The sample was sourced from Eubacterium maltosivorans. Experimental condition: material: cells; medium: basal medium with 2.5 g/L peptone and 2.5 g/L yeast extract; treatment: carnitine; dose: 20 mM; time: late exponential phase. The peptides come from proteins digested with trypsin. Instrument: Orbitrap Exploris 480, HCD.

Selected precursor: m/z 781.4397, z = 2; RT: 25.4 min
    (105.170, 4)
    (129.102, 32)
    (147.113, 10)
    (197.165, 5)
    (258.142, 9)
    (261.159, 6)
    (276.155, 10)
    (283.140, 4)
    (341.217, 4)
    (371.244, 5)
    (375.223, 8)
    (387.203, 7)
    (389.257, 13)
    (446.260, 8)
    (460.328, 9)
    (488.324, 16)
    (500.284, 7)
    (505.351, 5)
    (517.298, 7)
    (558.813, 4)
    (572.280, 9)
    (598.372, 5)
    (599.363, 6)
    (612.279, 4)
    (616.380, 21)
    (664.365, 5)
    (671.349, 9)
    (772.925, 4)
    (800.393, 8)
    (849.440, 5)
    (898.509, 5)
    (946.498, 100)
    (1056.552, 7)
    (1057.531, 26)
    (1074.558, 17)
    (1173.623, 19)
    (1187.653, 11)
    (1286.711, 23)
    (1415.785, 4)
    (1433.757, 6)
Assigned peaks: 147.113 -> y_1, 276.155 -> y_2, 375.223 -> y_3, 446.260 -> y_4, 517.298 -> y_5, 664.365 -> y_6, 849.440 -> y_8, 946.498 -> y_9, 1074.558 -> y_10, 1173.623 -> y_11, 389.257 -> b_3, 488.324 -> b_4, 616.380 -> b_5, 898.509 -> b_8, 558.813 -> b_10++, 1187.653 -> b_11, 1286.711 -> b_12, 129.102 -> y_1-H2O, 258.142 -> y_2-H2O, 1056.552 -> y_10-H2O, 1057.531 -> y_10-NH3, 371.244 -> b_3-H2O, 598.372 -> b_5-H2O, 460.328 -> a_4, 772.925 -> prec-NH3++, 261.159 -> internal FL, 283.140 -> internal QPG, 341.217 -> internal LVQ, 572.280 -> internal PGQFAA
Best match: KFLVQPGQFAAVEK - almost certain
Formula: C74H116N18O19
Bond coverage: 10 of 13
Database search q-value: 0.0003
From protein: Phosphate propanoyltransferase (CPZ25_020025, A0A4P9CCT2)
Organism: Eubacterium maltosivorans
Measured neutral mass: 1560.865 Da
Stretches of unproven order: K1-L3, G7-Q8